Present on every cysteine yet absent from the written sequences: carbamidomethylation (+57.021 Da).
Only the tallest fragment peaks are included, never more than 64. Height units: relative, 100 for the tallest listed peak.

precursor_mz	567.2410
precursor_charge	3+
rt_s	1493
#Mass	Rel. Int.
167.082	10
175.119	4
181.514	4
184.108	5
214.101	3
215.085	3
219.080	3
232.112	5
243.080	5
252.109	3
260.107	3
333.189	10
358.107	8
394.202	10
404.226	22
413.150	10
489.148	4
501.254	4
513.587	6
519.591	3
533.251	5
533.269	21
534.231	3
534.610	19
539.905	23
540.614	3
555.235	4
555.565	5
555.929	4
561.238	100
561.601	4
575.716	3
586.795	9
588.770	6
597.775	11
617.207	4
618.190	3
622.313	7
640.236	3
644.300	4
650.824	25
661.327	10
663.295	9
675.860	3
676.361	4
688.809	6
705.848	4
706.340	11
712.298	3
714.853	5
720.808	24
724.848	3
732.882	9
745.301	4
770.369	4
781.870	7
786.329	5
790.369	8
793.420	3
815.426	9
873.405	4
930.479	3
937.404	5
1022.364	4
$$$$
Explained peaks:
175.119	y1 +R
333.189	y3 +SA
404.226	y4 +A
533.269	y5 +E
661.327	y6 +Q
790.369	y7 +E
937.404	y8 +M(+15.99)
533.251	y9^2 +K
597.775	y10^2 +E
663.295	y11^2 +M
720.808	y12^2 +D
786.329	y13^2 +M
260.107	b2 +QM
644.300	y6-NH3
873.405	y8-CH4SO
501.254	y9-CH4SO^2
588.770	y10-H2O^2
688.809	y12-CH4SO^2
712.298	y12-NH3^2
243.080	b2-NH3
358.107	b3-NH3
489.148	b4-NH3
617.207	b5-H2O
618.190	b5-NH3
745.301	b6-H2O
1022.364	b8-NH3
575.716	b9-NH3^2
640.236	b10-NH3^2
232.112	a2
561.238	prec-H2O^3
Assignment: QMDMEKM(+15.99)EQEASAR
P(correct): 0.99
Lower-ranked matches: nothing close
Modifications: oxidation on M7
Molecular formula: C65H110N20O27S3
Theoretical neutral mass: 1698.7011 Da
Mass error: +0.0 ppm
Share of listed intensity explained: 57%
Cleavages seen: 12 of 13
Observed mass: 1698.701 Da

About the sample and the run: The sample originates from Chlamydomonas reinhardtii. Sample details: strain: CC-4422 (dhc1b-3, mt+); genotype: dhc1b-3 temperature-sensitive dynein-2 heavy chain mutant; material: cilia; treatment: 34 °C for 10 hours, in situ DSSO cross-linking; medium: Tris-acetate-phosphate (TAP); extract: DSSO cross-linked peptides, size exclusion chromatography fraction; fraction: SEC B12. Proteolysis: trypsin. The spectra were recorded on Orbitrap Eclipse.